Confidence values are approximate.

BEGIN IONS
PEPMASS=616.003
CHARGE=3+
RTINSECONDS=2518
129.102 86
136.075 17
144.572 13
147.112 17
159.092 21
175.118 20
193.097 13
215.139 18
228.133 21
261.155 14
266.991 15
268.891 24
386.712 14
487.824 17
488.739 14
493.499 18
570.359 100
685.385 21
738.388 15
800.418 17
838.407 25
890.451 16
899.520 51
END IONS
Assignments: 147.112 y1 +K | 261.155 y2 +N | 570.359 y5 +PIV | 685.385 y6 +D | 899.520 y8 +TL | 800.418 b7 | 129.102 y1-H2O
Leading candidate: AKKDEEVFTLDPIVNK
Est. probability: 0.90
Competing matches: none in contention
PTMs: none; Theoretical neutral mass: 1844.9884 Da; Explained intensity: 52%; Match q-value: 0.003; Order not fixed by the main ion series: A1-V7, T9-L10, P12-V14

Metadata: Sampled organism(s): Saccharomyces cerevisiae. Experimental condition: strain: BY4741; material: cells; genotype: ARD1-protein A tagged; treatment: bait Ard1p (NatA); extract: IgG affinity purification of translating ribosomes (sel-TRAP). The digesting enzyme was trypsin. Fragmentation was carried out by HCD, with Q Exactive as the instrument.